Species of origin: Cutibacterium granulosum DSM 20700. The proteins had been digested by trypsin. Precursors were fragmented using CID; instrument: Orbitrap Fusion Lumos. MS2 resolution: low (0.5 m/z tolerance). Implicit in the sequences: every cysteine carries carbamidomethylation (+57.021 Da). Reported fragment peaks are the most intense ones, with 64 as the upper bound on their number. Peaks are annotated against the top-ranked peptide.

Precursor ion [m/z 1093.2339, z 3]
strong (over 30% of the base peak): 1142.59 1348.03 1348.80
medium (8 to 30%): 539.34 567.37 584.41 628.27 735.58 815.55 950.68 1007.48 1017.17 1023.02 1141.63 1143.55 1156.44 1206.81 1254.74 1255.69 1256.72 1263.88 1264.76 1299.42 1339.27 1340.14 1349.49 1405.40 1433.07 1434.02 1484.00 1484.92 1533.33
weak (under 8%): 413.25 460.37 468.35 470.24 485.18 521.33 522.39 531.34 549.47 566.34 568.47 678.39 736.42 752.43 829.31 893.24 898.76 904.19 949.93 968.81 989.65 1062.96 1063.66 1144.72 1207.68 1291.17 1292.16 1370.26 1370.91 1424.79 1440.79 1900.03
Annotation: y26++ 1348.03, y10 1142.59, b6-NH3 567.37, y10 M+1 1143.55, y22++ 1156.44, y29++ 1484.00, y23++ 1206.81, b6 584.41, y18++ 950.68, y24++ 1263.88, y25++ 1299.42, y24-H2O++ 1254.74, y11++ or y18-H2O+++ 628.27, y19++ 1007.48, y30++ 1533.33, b8-NH3 735.58, y7 815.55, y5 531.34, b6-H2O 566.34, y29+++ 989.65, y12 1370.91, y6 678.39, b4 413.25, y18 1900.03, b5 470.24, b8 752.43, b6-NH3 M+1 568.47, y4 460.37, b19++ 904.19
Candidate: VLVTGNPANTNALIAATNATDIPN[+0.9840]DHFAALTR
Assignment confidence: 90%
Mods: deamidation on N24 | Formula: C142H229N41O48 | Error: +1.8 ppm | Matched intensity: 52% | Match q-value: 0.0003 | Neutral mass: 3276.680 Da | Stretches of unproven order: V1-L2, N11-L13, A15-A19, D21-I22, P23-D25, A29-R32